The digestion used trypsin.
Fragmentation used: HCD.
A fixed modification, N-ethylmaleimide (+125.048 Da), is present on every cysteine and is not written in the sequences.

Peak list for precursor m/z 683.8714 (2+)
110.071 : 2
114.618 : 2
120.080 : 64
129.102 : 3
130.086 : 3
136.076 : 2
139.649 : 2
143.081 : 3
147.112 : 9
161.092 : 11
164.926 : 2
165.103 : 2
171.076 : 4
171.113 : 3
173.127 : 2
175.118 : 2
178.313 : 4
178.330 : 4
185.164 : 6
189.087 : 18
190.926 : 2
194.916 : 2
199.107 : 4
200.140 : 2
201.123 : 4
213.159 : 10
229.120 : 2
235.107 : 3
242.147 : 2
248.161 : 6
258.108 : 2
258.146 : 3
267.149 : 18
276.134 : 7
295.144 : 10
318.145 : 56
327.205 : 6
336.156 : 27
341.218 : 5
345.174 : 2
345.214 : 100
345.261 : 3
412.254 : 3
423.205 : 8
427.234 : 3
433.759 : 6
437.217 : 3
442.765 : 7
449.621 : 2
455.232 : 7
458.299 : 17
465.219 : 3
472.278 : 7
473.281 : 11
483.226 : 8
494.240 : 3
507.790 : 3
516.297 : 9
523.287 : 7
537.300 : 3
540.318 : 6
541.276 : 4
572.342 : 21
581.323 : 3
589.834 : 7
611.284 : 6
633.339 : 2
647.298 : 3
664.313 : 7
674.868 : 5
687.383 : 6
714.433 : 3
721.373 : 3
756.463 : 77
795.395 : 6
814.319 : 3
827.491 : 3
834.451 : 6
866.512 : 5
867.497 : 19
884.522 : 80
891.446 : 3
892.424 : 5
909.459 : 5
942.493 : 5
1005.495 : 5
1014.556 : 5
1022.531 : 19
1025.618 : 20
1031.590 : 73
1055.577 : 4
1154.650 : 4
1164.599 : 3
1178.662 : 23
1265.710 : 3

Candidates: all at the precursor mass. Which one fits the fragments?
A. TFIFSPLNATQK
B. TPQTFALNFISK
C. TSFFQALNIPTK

Chosen: C (TSFFQALNIPTK). Looking at matched b and y ions, we get 3 for A, 4 for B and 18 for C.

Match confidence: 0.99
Fragment matches:
m/z 147.11: y1
m/z 248.16: y2
m/z 345.21: y3
m/z 458.30: y4
m/z 572.34: y5
m/z 756.46: y7
m/z 884.52: y8
m/z 442.77: y8(2+)
m/z 1031.59: y9
m/z 516.30: y9(2+)
m/z 1178.66: y10
m/z 589.83: y10(2+)
m/z 189.09: b2
m/z 336.16: b3
m/z 483.23: b4
m/z 611.28: b5
m/z 909.46: b8
m/z 1022.53: b9
m/z 129.10: y1-H2O
m/z 130.09: y1-NH3
m/z 327.21: y3-H2O
m/z 866.51: y8-H2O
m/z 867.50: y8-NH3
m/z 433.76: y8-H2O(2+)
m/z 1014.56: y9-NH3
m/z 507.79: y9-NH3(2+)
m/z 581.32: y10-NH3(2+)
m/z 171.08: b2-H2O
m/z 318.15: b3-H2O
m/z 465.22: b4-H2O
m/z 664.31: b6-H2O
m/z 891.45: b8-H2O
m/z 892.42: b8-NH3
m/z 161.09: a2
m/z 455.23: a4
m/z 674.87: precursor-H2O(2+)
m/z 171.11: int(PT-CO)
m/z 199.11: int(PT)
m/z 235.11: int(SF)
m/z 267.15: int(FF-CO)
m/z 276.13: int(FQ)
m/z 295.14: int(FF)
m/z 341.22: int(LNI)
m/z 412.25: int(ALNI)
m/z 423.21: int(FFQ)
m/z 427.23: int(QALN)
m/z 494.24: int(FFQA)
m/z 120.08: immonium F